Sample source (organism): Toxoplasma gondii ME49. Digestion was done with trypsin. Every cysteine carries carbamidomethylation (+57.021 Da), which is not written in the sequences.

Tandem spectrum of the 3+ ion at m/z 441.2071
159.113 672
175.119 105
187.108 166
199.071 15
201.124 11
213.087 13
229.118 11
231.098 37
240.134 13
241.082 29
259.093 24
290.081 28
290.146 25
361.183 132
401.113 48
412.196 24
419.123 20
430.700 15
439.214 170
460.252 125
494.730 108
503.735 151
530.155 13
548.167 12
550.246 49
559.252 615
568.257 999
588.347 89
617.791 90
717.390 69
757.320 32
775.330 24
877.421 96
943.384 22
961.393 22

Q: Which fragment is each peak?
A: 175.119 -> y1, 290.146 -> y2, 361.183 -> y3, 460.252 -> y4, 588.347 -> y5, 717.390 -> y6, 877.421 -> y7, 439.214 -> y7++, 503.735 -> y8++, 568.257 -> y9++, 617.791 -> y10++, 412.196 -> y10+++, 187.108 -> b2, 430.700 -> y7-NH3++, 494.730 -> y8-H2O++, 559.252 -> y9-H2O++, 159.113 -> a2, 201.124 -> internal VE-CO, 229.118 -> internal VE, 231.098 -> internal EE-CO, 241.082 -> internal EE-H2O, 259.093 -> internal EE, 290.081 -> internal EC, 401.113 -> internal EEC-H2O, 419.123 -> internal EEC, 548.167 -> internal EECE

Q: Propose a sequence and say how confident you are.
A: {"SVEECEKVADR": 0.99}